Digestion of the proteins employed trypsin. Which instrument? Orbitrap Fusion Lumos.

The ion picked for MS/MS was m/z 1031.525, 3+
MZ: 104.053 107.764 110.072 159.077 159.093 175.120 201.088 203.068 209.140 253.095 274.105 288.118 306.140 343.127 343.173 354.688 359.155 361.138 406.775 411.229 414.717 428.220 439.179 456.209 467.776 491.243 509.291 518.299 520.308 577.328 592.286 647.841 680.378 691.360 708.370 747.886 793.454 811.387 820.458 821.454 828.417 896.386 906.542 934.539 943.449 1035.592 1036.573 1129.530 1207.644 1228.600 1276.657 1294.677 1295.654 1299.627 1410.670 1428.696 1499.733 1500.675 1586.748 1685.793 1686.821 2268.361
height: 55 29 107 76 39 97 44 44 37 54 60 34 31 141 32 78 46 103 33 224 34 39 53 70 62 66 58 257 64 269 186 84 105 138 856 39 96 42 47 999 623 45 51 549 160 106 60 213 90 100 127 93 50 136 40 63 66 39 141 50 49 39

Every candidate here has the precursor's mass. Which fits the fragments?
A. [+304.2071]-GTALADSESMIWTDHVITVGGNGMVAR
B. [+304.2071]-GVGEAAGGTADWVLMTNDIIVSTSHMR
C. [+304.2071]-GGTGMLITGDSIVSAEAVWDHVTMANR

Option C.

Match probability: 0.99
Ion assignments:
104.053 → immonium M
110.072 → immonium H
159.077 → internal GT
159.093 → immonium W
175.120 → y1
201.088 → internal AE
203.068 → internal DS
253.095 → internal DH
274.105 → internal TGD
343.173 → y3-NH3
361.138 → internal TGDS
414.717 → y7++
491.243 → y4
520.308 → b3
577.328 → b4
592.286 → y5
680.378 → a5
691.360 → y6
708.370 → b5
811.387 → y7-NH3
821.454 → b6
828.417 → y7
906.542 → a7
934.539 → b7
943.449 → y8
1035.592 → b8
1129.530 → y9
1207.644 → b10
1228.600 → y10
1276.657 → b11-H2O
1294.677 → b11
1299.627 → y11
1410.670 → y12-H2O
1428.696 → y12
1499.733 → y13
1586.748 → y14
1685.793 → y15